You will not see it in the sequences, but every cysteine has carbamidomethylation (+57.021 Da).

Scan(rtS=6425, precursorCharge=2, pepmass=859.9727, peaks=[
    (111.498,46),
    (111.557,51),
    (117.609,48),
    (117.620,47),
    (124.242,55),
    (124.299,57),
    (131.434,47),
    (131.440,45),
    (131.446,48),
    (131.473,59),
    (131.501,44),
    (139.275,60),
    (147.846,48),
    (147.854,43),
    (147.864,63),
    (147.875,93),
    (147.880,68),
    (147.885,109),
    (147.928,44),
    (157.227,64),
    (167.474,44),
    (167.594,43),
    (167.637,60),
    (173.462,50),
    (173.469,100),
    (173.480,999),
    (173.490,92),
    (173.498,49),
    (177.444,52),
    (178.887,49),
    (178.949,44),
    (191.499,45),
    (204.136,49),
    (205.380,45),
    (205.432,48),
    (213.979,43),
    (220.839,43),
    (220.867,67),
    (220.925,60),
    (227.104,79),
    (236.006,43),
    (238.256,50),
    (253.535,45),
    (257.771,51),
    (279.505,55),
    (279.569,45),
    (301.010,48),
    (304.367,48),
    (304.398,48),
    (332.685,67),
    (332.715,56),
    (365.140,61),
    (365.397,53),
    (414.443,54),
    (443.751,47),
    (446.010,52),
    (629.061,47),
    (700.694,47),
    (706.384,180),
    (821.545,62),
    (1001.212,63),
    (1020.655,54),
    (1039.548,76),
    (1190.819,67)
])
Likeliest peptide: GLLPEAVYGLPELYGK (confidence 0.60); alternatively something else (confidence 0.40)
Observed mass: 1717.931 Da
Identified fragments: y2 (204.136), y6 (706.384), y9 (1039.548)

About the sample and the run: Biological source: Nitratidesulfovibrio vulgaris str. Hildenborough. Conditions of this sample: strain: Hildenborough DSM 644; material: whole cell pellet; treatment: no sulfamethoxazole; dose: 0 µM; medium: hydrogen, acetate, sulfate; time: day 31, late stationary phase; extract: tryptic digest of crude extract. The enzyme used for digestion was trypsin. Which instrument and fragmentation? Orbitrap Fusion and HCD.